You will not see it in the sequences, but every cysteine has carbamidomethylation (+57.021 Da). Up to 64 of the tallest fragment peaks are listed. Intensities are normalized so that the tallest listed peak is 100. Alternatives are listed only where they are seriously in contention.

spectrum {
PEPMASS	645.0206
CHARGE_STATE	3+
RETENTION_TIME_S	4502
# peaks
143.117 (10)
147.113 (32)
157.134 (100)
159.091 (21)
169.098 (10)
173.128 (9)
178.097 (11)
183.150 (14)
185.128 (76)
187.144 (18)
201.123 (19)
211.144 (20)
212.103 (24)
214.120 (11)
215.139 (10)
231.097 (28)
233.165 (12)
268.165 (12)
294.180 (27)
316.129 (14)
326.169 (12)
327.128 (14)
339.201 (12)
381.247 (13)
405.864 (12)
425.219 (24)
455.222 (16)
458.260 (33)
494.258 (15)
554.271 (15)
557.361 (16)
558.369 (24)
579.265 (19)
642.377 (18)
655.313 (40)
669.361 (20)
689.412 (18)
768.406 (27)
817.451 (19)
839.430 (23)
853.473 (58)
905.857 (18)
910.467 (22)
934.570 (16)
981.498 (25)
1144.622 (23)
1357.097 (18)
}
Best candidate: AITIKDPNVAAAITEMFK (0.99)
PTMs: none
Elemental formula: C87H145N21O26S
Calculated mass: 1932.0390 Da
Mass error: +0.5 ppm
Cleavages seen: 11 of 17
Identified fragments: 147.113: y1 | 157.134: a2 | 185.128: b2 | 187.144: int(IT-CO) | 212.103: int(PN) | 215.139: int(IT) | 231.097: int(TE) | 268.165: b3-H2O | 294.180: y2 | 327.128: int(DPN) | 381.247: b4-H2O | 425.219: y3 | 455.222: int(KDPN) | 458.260: int(TIKD) | 554.271: y4 | 642.377: b6 | 655.313: y5 | 839.430: y7 | 853.473: b8 | 910.467: y8 | 981.498: y9

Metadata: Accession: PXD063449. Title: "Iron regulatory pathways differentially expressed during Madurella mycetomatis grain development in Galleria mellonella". The sample comes from Madurella mycetomatis. Madurella mycetomatis grain formation was studied in a Galleria mellonella larval infection model by transcriptomics. Protease used: trypsin. Spectra were acquired by HCD fragmentation; the instrument was Q Exactive.